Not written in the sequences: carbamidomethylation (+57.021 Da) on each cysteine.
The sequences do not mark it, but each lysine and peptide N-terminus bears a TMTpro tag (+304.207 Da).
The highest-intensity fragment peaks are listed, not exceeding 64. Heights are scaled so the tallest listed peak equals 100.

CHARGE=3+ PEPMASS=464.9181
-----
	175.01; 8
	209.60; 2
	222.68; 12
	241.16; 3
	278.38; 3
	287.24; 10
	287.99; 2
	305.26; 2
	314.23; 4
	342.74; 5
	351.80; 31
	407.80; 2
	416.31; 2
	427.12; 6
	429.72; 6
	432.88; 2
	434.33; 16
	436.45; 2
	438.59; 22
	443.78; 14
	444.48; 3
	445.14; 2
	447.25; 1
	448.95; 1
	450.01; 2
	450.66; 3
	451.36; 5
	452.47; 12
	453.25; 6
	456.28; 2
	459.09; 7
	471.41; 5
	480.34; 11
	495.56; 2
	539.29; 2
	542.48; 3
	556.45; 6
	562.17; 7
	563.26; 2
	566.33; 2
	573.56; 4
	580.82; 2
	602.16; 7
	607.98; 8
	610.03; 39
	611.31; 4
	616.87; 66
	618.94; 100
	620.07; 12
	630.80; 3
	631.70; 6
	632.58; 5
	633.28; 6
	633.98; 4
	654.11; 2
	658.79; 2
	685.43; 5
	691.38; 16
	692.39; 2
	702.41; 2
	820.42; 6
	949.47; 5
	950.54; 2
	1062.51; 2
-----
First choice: EQEEELRR
Assignment confidence: moderate, 70%
Other candidates: EEGAEELRR, very low, 15%
Ion assignments under the best match:
- 175.01: y1
- 222.68: y3^2
- 287.24: y4^2
- 314.23: y2-NH3
- 351.80: y5^2
- 416.31: y6^2
- 434.33: b1
- 444.48: y3
- 459.09: p-H2O^3
- 480.34: y7^2
- 562.17: b2
- 563.26: b2+i
- 573.56: y4
- 610.03: b7^2
- 691.38: b3
- 692.39: b3+i
- 702.41: y5
- 820.42: b4
- 949.47: b5
- 950.54: b5+i
- 1062.51: b6

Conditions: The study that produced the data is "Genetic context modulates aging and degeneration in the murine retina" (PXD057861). The sample under study is from Mus musculus. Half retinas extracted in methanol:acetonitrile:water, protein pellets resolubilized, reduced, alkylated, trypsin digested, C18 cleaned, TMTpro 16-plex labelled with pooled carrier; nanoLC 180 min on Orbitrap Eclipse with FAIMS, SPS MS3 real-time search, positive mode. The sample: material: retina; mixed conditions: nine mouse strains at 4, 12 and 18 months, both sexes, plus pooled carrier channel. Proteins were subjected to digestion with trypsin. Instrument: Orbitrap Eclipse (fragmentation by CID). MS2 resolution: low (0.5 m/z tolerance).